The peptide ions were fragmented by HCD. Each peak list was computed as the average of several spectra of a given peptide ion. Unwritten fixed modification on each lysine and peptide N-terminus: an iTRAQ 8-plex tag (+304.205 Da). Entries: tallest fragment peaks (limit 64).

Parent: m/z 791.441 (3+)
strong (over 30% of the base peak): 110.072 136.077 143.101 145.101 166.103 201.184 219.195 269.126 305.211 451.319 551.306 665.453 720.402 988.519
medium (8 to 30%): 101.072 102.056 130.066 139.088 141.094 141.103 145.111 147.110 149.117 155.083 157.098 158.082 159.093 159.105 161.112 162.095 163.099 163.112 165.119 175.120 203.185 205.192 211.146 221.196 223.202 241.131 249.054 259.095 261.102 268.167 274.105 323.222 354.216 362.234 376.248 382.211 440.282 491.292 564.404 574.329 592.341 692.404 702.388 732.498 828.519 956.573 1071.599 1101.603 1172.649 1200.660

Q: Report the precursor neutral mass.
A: The calculation (m/z − 1.00728) × 3 returns 2371.301 Da.

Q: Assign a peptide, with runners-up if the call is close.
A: WTQPGNIVTN[+0.9840]GAYTLK
Assignment confidence: very high, 99%

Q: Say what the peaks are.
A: 451.319 y1, 564.404 y2, 665.453 y3, 828.519 y4, 956.573 y6, 1071.599 y7, 1172.649 y8, 491.292 b1, 592.341 b2, 720.402 b3, 988.519 b6, 1101.603 b7, 1200.660 b8, 574.329 b2-H2O, 702.388 b3-H2O, 692.404 a3, 269.126 internal PGN, 274.105 internal TN[+0.9840]G, 382.211 internal PGNI, 101.072 imm Q, 136.077 imm Y, 159.093 imm W, 305.211 cleaved tag

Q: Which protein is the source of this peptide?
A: Periplasmic oligopeptide-binding protein OppA (oppA, P23843), residues 205 to 220.

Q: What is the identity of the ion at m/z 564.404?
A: Peak m/z 564.404 -> y2: the last 2 residues (LK), charge 1+.

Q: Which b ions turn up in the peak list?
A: b1, b2, b3, b6, b7 and b8.

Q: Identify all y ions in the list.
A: y1, y2, y3, y4, y6, y7 and y8.